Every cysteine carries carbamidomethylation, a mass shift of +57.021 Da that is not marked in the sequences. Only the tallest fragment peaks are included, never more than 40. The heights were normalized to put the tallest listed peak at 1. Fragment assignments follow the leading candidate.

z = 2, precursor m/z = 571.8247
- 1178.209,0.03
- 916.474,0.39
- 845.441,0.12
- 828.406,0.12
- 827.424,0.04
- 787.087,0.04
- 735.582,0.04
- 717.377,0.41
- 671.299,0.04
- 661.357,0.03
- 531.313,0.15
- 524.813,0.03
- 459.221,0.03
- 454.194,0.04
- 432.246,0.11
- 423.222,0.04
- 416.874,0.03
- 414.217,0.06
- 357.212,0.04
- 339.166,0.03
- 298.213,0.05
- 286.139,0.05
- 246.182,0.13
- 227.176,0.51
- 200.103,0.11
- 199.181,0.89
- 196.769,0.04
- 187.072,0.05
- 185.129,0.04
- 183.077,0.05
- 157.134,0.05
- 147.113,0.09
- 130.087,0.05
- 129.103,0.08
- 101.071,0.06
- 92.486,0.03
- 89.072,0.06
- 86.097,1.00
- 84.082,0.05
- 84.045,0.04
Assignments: y1 (147.113); y2 (246.182); y4 (432.246); y5 (531.313); y7 (717.377); y8 (845.441); y8++ (423.222); y9 (916.474); b2 (227.176); b3 (298.213); y1-H2O (129.103); y1-NH3 (130.087); y3-H2O (357.212); y8-H2O (827.424); y8-NH3 (828.406); y8-H2O++ (414.217); a2 (199.181); int. LA-CO (157.134); int. LA (185.129); int. GE (187.072); int. AQ (200.103); int. GEV (286.139); imm E-H2O (84.045); imm K-NH3 (84.082); imm L/I (86.097); imm Q (101.071)
Best match: LLAQGEVGEVK (very high)
PTMs: none
Formula: C50H87N13O17
Monoisotopic mass: 1141.6343 Da
Mass error: +0.5 ppm
Backbone bonds with an ion: 7 of 10
Protein match: Trans-1,2-dihydrobenzene-1,2-diol dehydrogenase (dhdh.2, A0A8P4K8B3)
Species: Dicentrarchus labrax
Measured neutral mass: 1141.635 Da
Residues the ladder does not order: G5-E6, G8-E9

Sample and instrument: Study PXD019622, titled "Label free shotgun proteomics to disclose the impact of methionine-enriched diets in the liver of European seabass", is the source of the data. Source organism: Dicentrarchus labrax. Sample details: material: liver; time: 85 days of feeding. Cleaved with trypsin. MS/MS acquired on Q Exactive.